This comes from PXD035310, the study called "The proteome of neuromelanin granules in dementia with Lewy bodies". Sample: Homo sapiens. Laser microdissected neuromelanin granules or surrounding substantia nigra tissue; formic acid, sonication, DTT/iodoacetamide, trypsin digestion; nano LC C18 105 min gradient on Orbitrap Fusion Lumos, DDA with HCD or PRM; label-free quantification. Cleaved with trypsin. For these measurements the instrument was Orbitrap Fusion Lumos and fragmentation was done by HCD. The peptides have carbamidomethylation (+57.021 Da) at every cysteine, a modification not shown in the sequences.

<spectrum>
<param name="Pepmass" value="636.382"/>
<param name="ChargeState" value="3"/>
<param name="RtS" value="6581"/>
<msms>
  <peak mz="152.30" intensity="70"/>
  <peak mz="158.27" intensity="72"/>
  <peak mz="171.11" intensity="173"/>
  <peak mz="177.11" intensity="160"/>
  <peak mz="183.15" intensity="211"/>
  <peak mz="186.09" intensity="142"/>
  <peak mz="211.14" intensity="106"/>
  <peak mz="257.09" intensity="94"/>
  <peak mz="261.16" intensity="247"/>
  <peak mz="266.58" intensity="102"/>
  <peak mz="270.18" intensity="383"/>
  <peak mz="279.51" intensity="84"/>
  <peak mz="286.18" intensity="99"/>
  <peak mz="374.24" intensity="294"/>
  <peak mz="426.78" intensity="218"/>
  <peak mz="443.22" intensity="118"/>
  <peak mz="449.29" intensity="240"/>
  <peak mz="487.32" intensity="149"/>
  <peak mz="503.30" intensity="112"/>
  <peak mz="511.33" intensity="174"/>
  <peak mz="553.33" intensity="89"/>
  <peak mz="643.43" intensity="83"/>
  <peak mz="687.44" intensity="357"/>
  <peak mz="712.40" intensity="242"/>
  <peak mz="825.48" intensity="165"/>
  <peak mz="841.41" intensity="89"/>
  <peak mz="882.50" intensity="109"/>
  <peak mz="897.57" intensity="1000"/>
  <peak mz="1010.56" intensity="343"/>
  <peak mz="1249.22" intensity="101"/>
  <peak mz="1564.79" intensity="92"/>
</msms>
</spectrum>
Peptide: VAVLGASGGIGQPLSLLLKN
Est. probability: 99%
Elemental formula: C86H151N23O25
Explained intensity: 73%
Termini: one end was not made by the enzyme
Assignments:
b2: 171.11
int. PL-CO: 183.15
int. GQ: 186.09
int. PL: 211.14
y2: 261.16
b3: 270.18
y3: 374.24
y8++: 449.29
y4: 487.32
b6: 511.33
y6: 687.44
b9: 712.40
b10: 825.48
b11: 882.50
y8: 897.57
b12: 1010.56